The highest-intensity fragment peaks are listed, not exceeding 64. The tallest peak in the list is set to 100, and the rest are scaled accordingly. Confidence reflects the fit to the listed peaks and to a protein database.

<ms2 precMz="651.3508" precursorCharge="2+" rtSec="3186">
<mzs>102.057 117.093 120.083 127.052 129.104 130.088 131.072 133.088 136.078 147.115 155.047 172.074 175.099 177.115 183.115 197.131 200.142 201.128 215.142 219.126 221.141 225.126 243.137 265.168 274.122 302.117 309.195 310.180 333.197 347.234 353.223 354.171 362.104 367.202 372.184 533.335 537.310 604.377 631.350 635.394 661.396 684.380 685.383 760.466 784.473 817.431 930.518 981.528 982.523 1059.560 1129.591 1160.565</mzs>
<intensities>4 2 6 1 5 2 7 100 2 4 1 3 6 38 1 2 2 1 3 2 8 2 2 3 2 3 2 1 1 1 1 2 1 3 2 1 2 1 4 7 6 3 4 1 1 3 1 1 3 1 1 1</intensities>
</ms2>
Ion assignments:
102.057	a1
129.104	y1-H2O
130.088	y1-NH3
147.115	y1
215.142	a2
225.126	b2-H2O
243.137	b2
354.171	b3-H2O
372.184	b3
631.350	y6
817.431	y7
930.518	y8
1059.560	y9
Peptide call: ELELWGQGLEK (probable)
Modified residues: none | Elemental formula: C59H92N14O19 | Calculated mass: 1300.6663 Da | Mass error: +15.9 ppm | Explained intensity: 12% | Bond coverage: 5 of 10 | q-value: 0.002 | From protein: DUF1836 domain-containing protein (RAK27_07625, A0AAW9K8C7) | Location: 7-17 | Species: Carnobacterium maltaromaticum | Neutral mass: 1300.687 Da | Residues whose order the peaks leave open: E1-L2, G6-E10

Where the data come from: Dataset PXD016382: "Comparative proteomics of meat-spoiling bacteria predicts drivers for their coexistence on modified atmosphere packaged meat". Sample details: material: bacterial cells; medium: meat simulation medium; time: exponential growth phase. For digestion, trypsin was used. Acquired on Q Exactive HF-X with HCD.